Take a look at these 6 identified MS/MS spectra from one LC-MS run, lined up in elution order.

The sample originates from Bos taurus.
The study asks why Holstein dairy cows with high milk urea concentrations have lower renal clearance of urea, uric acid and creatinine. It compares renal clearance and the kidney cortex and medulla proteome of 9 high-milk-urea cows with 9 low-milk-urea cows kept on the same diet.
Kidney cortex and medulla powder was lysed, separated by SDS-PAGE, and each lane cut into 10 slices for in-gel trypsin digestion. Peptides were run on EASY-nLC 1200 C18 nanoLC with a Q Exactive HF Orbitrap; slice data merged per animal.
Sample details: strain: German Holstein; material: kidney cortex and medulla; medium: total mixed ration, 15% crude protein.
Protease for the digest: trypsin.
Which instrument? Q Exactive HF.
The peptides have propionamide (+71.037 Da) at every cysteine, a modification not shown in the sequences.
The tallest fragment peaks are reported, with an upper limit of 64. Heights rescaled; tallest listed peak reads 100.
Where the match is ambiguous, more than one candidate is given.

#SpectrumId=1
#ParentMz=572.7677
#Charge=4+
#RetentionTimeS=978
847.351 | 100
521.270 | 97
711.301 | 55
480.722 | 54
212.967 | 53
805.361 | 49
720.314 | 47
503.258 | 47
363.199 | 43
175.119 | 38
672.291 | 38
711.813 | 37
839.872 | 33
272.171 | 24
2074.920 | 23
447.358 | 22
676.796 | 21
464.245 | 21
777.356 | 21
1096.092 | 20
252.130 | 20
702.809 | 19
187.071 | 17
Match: AREDAEGQTQHESLGSAGTSTR
Certainty: 90%
Alternatives: none close
Elemental formula: C89H146N32O39; Intensity explained: 59%; Residues the ladder does not order: A1-E6, G7-E12, L14-G15, S16-A17, S20-T21
Marked peaks:
y5	521.270
b7-H2O	711.301
b15++	805.361
b13++	720.314
y5-H2O	503.258
y3	363.199
y1	175.119
b6	672.291
b16-H2O++	839.872
b12++	676.796
y4	464.245
y5-H2O++	252.130
int(DA)	187.071

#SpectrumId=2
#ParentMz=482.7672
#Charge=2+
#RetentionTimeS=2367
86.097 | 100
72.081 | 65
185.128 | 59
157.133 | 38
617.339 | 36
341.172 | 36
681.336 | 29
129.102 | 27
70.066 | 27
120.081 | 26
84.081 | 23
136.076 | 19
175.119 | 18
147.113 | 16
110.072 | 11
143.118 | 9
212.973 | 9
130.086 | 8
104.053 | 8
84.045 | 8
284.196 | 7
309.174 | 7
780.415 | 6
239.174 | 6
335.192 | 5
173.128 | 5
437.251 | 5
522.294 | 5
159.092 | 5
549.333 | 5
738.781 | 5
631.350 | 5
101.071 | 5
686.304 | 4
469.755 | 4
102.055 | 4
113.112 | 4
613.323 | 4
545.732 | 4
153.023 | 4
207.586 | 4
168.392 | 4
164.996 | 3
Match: ALVPM(+15.99)YVR
Certainty: 95%
Alternatives: none close
Elemental formula: C44H73N11O11S; Intensity explained: 67%; Residues the ladder does not order: A1-L2, P4-M5, Y6-V7
Marked peaks:
immonium L/I	86.097
immonium V	72.081
b2	185.128
a2	157.133
y5-CH4SO	617.339
y5++	341.172
y5	681.336
immonium P	70.066
immonium Y	136.076
y1	175.119
immonium M	104.053
b3	284.196
y5-CH4SO++	309.174
y6	780.415
y3	437.251

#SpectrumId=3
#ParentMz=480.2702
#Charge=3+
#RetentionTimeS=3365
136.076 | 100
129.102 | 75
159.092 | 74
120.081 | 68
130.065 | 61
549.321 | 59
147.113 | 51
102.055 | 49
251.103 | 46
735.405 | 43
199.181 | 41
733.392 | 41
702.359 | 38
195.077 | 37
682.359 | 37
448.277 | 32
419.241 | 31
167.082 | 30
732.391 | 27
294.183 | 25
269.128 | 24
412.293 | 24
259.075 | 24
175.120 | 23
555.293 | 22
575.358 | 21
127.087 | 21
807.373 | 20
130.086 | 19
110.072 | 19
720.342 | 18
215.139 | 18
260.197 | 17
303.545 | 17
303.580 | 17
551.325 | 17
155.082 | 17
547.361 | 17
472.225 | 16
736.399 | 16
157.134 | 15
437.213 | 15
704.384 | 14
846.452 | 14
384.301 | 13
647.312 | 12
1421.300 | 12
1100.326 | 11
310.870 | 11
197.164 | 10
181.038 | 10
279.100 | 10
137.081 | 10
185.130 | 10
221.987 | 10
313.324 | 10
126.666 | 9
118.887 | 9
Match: KLGIYEWTSTLK
Certainty: 99%
Alternatives: none close
Elemental formula: C68H107N15O19; Intensity explained: 38%; Residues the ladder does not order: K1-I4, S9-T10
Marked peaks:
immonium Y	136.076
y1-H2O	129.102
immonium W	159.092
y5	549.321
y1	147.113
immonium E	102.055
y6	735.405
y4	448.277
b4	412.293
b5	575.358
y1-NH3	130.086
y2	260.197
a5	547.361
immonium Y M+1	137.081

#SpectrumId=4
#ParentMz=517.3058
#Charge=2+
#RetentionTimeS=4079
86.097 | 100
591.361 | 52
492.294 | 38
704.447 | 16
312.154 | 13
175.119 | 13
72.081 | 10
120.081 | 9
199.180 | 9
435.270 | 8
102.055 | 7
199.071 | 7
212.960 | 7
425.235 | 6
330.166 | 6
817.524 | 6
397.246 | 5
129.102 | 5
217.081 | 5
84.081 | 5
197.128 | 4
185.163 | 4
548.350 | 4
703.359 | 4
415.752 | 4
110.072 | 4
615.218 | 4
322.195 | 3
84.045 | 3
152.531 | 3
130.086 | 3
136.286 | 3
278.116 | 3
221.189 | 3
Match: ESLIVGFIR
Certainty: 99%
Alternatives: none close
Elemental formula: C48H80N12O13; Intensity explained: 79%; Residues the ladder does not order: E1-S2, F7-I8
Marked peaks:
immonium L/I	86.097
y5	591.361
y4	492.294
y6	704.447
b3-H2O	312.154
y1	175.119
immonium V	72.081
immonium F	120.081
y3	435.270
a1	102.055
b2-H2O	199.071
b4-H2O	425.235
b3	330.166
y7	817.524
b2	217.081
immonium E-H2O	84.045

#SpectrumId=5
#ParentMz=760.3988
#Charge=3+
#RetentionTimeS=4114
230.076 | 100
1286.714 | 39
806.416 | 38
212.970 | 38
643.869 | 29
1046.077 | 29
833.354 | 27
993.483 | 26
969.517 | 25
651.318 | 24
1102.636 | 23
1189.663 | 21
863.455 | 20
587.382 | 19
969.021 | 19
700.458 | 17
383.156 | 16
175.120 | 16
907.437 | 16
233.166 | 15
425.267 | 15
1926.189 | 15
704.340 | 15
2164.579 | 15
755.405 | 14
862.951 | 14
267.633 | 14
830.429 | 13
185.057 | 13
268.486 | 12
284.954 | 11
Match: DNLGIQHSQPSSDSLLLEVVK
Certainty: 90%
Alternatives: none close
Elemental formula: C98H163N27O35; Intensity explained: 47%; Residues the ladder does not order: D1-N2, G4-Q9, S12-L15, L17-K21
Marked peaks:
b2	230.076
y12	1286.714
y12++	643.869
b9	993.483
y18++ M+1	969.517
y10	1102.636
y11	1189.663
y5	587.382
y18++	969.021
y6	700.458
b4-NH3	383.156

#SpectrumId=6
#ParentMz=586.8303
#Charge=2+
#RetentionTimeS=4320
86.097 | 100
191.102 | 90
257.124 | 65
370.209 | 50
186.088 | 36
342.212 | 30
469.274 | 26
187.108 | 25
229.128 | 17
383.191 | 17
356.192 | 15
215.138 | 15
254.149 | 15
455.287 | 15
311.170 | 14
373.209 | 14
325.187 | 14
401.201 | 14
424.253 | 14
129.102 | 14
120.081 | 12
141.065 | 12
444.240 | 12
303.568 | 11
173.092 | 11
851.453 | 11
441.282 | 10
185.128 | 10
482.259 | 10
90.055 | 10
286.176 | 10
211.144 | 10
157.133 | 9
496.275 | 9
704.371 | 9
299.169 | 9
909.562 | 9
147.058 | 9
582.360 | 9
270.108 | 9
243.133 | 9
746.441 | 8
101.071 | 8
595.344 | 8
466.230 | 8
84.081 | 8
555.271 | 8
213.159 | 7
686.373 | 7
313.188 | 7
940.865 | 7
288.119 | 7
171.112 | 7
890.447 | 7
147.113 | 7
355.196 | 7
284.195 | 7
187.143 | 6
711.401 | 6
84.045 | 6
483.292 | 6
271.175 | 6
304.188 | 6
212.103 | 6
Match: GGAALVLEGTLTA
Certainty: 99%
Alternatives: none close
Elemental formula: C51H89N13O18; Intensity explained: 67%; Residues the ladder does not order: G1-A3, G9-T10
Marked peaks:
immonium L/I	86.097
y2	191.102
b4	257.124
b5	370.209
b3	186.088
a5	342.212
b6	469.274
a4	229.128
int(TL)	215.138
int(LVLE)	455.287
int(GTLT)	373.209
int(LEGT)	401.201
y5-H2O	444.240
y2-H2O	173.092
b10-H2O	851.453
a6	441.282
int(AL)	185.128
y1	90.055
y3-H2O	286.176
int(AL-CO)	157.133
y7	704.371
b7	582.360
int(EGT-H2O)	270.108
int(LE)	243.133
int(LV)	213.159
y7-H2O	686.373
int(GAAL)	313.188
int(EGT)	288.119
int(ALV)	284.195
int(TL-CO)	187.143
b8	711.401
immonium E-H2O	84.045
y3	304.188